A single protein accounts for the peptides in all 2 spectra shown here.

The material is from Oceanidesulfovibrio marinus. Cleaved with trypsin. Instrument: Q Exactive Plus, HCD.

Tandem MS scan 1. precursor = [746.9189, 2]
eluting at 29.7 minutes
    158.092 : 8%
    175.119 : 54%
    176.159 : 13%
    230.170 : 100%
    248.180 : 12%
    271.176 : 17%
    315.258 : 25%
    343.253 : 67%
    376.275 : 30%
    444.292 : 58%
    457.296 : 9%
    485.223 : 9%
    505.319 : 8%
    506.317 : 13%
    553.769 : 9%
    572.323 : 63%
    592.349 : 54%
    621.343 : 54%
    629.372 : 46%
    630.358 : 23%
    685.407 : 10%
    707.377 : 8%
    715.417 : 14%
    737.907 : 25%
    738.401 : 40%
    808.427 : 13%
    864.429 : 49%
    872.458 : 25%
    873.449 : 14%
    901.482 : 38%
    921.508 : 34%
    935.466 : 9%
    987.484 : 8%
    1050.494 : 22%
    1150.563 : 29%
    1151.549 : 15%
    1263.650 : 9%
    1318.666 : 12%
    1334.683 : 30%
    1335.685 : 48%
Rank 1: [TMT6plex]-LNDLTDSEK[TMT6plex] (0.99)
Fragment annotation:
    158.092 : 8% "?"
    175.119 : 54% "?"
    176.159 : 13% "?"
    230.170 : 100% "cleaved tag"
    248.180 : 12% "?"
    271.176 : 17% "?"
    315.258 : 25% "a1"
    343.253 : 67% "b1"
    376.275 : 30% "y1"
    444.292 : 58% "?"
    457.296 : 9% "b2"
    485.223 : 9% "?"
    505.319 : 8% "y2"
    506.317 : 13% "?"
    553.769 : 9% "?"
    572.323 : 63% "b3"
    592.349 : 54% "y3"
    621.343 : 54% "?"
    629.372 : 46% "?"
    630.358 : 23% "?"
    685.407 : 10% "b4"
    707.377 : 8% "y4"
    715.417 : 14% "?"
    737.907 : 25% "parent-H2O 2+"
    738.401 : 40% "parent-NH3 2+"
    808.427 : 13% "y5"
    864.429 : 49% "?"
    872.458 : 25% "?"
    873.449 : 14% "?"
    901.482 : 38% "b6"
    921.508 : 34% "y6"
    935.466 : 9% "?"
    987.484 : 8% "?"
    1050.494 : 22% "?"
    1150.563 : 29% "?"
    1151.549 : 15% "?"
    1263.650 : 9% "?"
    1318.666 : 12% "?"
    1334.683 : 30% "?"
    1335.685 : 48% "?"

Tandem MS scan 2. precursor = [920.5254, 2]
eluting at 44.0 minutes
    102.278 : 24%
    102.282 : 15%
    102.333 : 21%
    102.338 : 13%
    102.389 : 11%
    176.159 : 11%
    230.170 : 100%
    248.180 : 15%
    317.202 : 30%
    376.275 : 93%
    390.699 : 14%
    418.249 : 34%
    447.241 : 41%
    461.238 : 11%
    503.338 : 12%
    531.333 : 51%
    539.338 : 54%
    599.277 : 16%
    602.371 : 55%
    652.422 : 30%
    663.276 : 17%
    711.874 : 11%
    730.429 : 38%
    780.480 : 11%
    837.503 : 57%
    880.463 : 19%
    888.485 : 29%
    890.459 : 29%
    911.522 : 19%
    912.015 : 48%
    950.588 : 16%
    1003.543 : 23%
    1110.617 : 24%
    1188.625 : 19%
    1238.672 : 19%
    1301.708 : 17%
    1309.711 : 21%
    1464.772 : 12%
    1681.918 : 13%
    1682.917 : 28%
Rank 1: [TMT6plex]-STLAQC[Carbamidomethyl]IGQLYK[TMT6plex] (0.99)
Fragment annotation:
    102.278 : 24% "?"
    102.282 : 15% "?"
    102.333 : 21% "?"
    102.338 : 13% "?"
    102.389 : 11% "?"
    176.159 : 11% "?"
    230.170 : 100% "cleaved tag"
    248.180 : 15% "?"
    317.202 : 30% "b1"
    376.275 : 93% "y1"
    390.699 : 14% "?"
    418.249 : 34% "b2"
    447.241 : 41% "?"
    461.238 : 11% "?"
    503.338 : 12% "a3"
    531.333 : 51% "b3"
    539.338 : 54% "y2"
    599.277 : 16% "?"
    602.371 : 55% "b4"
    652.422 : 30% "y3"
    663.276 : 17% "?"
    711.874 : 11% "?"
    730.429 : 38% "b5"
    780.480 : 11% "y4"
    837.503 : 57% "y5"
    880.463 : 19% "?"
    888.485 : 29% "?"
    890.459 : 29% "b6"
    911.522 : 19% "parent-H2O 2+"
    912.015 : 48% "parent-NH3 2+"
    950.588 : 16% "y6"
    1003.543 : 23% "b7"
    1110.617 : 24% "y7"
    1188.625 : 19% "b9"
    1238.672 : 19% "y8"
    1301.708 : 17% "b10"
    1309.711 : 21% "y9"
    1464.772 : 12% "b11"
    1681.918 : 13% "?"
    1682.917 : 28% "?"

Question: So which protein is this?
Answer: ABC transporter ATP-binding protein (DQK91_04925, A0A6P1ZK92).

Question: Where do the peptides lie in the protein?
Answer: STLAQCIGQLYK (377-388), LNDLTDSEK (617-625).

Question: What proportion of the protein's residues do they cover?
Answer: 21/841 residues (2%).